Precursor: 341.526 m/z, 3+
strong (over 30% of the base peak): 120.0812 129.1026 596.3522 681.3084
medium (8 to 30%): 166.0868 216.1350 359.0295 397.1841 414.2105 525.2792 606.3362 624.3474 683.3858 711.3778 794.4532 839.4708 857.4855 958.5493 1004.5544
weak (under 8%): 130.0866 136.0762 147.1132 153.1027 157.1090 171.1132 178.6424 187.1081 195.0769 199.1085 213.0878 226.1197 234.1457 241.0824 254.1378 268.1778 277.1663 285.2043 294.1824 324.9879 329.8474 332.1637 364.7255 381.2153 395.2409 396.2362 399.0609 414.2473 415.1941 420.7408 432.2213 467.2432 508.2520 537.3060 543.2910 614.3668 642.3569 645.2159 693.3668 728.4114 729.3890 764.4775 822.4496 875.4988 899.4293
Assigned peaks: 120.0812 is immonium F | 166.0868 is y1+ | 241.0824 is b2-H2O+ | 294.1824 is y2+ | 381.2153 is y3+ | 396.2362 is int(ERK-H2O) | 397.1841 is b3-H2O+ | 414.2473 is int(ERK) | 415.1941 is b3+ | 525.2792 is b4-H2O+ | 543.2910 is b4+ | 614.3668 is a5+ | 624.3474 is b5-H2O+ | 642.3569 is b5+ | 711.3778 is b6-H2O+ | 729.3890 is b6+ | 764.4775 is y6+ | 839.4708 is b7-H2O+ | 857.4855 is b7+
Potential peptides:
* EERKVSKF (0.99)
Elemental formula: C45H75N13O14
Calculated mass: 1021.5556 Da
Bonds covered: 6 of 7
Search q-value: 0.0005
Protein match: Sorting nexin-20 (SNX20, Q7Z614)
Residues: 86-93
Taxon: Homo sapiens
Precursor neutral mass: 1021.556 Da
Order not fixed by the main ion series: none

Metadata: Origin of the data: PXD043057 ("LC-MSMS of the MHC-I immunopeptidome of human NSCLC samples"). The biological material was derived from Homo sapiens. Experimental condition: material: lung tumor tissue; clinical group: non-small cell lung carcinoma; extract: MHC class I immunoprecipitation (W6/32), eluted peptides. Protease digestion: not performed. Tandem mass spectra were obtained on orbitrap.